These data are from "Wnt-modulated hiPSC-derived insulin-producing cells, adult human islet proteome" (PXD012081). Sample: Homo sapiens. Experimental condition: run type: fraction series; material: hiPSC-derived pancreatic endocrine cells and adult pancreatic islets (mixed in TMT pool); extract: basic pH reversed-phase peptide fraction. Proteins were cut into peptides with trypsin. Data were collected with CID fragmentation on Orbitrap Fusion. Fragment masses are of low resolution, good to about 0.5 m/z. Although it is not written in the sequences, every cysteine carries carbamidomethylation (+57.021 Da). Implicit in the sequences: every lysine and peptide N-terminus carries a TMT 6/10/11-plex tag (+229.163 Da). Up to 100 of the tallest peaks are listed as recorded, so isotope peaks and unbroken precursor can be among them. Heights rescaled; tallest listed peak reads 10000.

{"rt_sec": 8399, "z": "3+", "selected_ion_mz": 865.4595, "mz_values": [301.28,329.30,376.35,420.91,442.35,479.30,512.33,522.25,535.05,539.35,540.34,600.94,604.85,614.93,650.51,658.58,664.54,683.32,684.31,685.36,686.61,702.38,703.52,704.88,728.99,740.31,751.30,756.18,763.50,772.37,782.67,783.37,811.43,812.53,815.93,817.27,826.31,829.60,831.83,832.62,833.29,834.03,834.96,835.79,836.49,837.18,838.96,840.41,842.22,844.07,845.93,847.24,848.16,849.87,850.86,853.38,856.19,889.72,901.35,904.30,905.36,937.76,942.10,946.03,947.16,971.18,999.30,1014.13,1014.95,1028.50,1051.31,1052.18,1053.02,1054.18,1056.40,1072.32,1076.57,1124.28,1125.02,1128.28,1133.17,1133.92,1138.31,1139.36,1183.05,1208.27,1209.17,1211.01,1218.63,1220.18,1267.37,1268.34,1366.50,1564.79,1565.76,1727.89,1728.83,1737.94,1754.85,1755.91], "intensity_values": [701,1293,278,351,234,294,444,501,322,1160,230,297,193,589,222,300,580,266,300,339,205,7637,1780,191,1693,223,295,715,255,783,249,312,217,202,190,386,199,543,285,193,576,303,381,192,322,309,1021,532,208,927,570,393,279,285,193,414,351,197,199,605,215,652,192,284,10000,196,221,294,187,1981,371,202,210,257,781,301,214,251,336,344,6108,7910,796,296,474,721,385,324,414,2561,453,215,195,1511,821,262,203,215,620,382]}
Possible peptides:
  VPGKPMCVESFSDYPPLGR - 99%
Monoisotopic mass: 2593.3438 Da
Share of listed intensity explained: 49%
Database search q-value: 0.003
Peptide ends: one end was not made by the enzyme
Assignments: 301.28 (a1+); 329.30 (b1+); 442.35 (y4+); 539.35 (y5+); 540.34 (y5+ 13C); 685.36 (y6-NH3+); 702.38 (y6+); 703.52 (y6+ 13C); 728.99 (b9++); 829.60 (y14++); 937.76 (b5+); 947.16 (b13++); 1028.50 (b14++); 1133.92 (y18++); 1754.85 (y15+); 1755.91 (y15+ 13C)